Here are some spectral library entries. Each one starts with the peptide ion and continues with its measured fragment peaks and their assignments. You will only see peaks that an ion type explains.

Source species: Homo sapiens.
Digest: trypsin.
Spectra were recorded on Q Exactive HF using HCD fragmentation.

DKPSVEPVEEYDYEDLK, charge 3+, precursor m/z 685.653
(1203.514) 300 "y9"
(1185.488) 75 "y9-H2O"
(1110.531) 128 "b10"
(1074.471) 290 "y8"
(981.488) 139 "b9"
(945.434) 518 "y7"
(852.454) 213 "b8"
(782.359) 474 "y6"
(753.375) 95 "b7"
(667.332) 431 "y5"
(656.328) 784 "b6"
(639.307) 99 "b6-NH3"
(638.320) 113 "b6-H2O"
(527.285) 154 "b5"
(523.172) 111 "internal DYED"
(510.259) 113 "b5-NH3"
(504.269) 189 "y4"
(455.214) 74 "internal EPVE"
(413.205) 272 "internal PSVE"
(408.143) 136 "internal EYD"
(377.193) 168 "b7++"
(375.225) 210 "y3"
(328.666) 108 "b6++"
(284.162) 89 "internal PSV"
(266.151) 91 "internal PSV-H2O"
(260.198) 467 "y2"
(244.131) 130 "b2"
(227.103) 84 "b2-NH3"
(226.120) 225 "b2-H2O"
(147.113) 418 "y1"
(136.076) 1000 "imm. Y"
(130.087) 175 "y1-NH3"
(129.103) 803 "y1-H2O"
(102.056) 451 "imm. E"
Reliability: almost certain, 99%